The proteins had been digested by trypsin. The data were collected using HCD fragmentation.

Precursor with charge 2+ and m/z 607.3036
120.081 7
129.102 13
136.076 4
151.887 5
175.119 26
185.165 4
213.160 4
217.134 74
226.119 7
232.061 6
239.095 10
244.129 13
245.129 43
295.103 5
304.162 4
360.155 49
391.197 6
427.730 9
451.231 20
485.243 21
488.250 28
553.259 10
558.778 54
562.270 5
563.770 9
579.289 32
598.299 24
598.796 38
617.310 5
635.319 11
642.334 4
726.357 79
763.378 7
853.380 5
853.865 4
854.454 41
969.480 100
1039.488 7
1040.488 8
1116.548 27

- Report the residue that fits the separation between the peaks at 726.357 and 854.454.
  The difference is 128.097, which corresponds to lysine (K), residue mass 128.095.

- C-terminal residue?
  R, that is, arginine.

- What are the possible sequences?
  * PFDKFQFER (prob. 99%)

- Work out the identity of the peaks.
  Imm-F	120.081
y1	175.119
a2	217.134
int DK	244.129
b2	245.129
y2	304.162
b3	360.155
int FDK	391.197
y6^2	427.730
y3	451.231
y7^2	485.243
b4	488.250
y8^2	558.778
y4	579.289
precursor-H2O^2	598.299
precursor-NH3^2	598.796
b5-H2O	617.310
b5	635.319
y5	726.357
b6	763.378
y6	854.454
y7	969.480
b8	1039.488
b8 isotope	1040.488
y8	1116.548

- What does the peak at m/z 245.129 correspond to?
  m/z 245.129 is labelled b2, which refers to the first 2 residues (PF), charge 1+.

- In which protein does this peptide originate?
  Glutamine--tRNA ligase (QARS1, P47897), residues 737 to 745.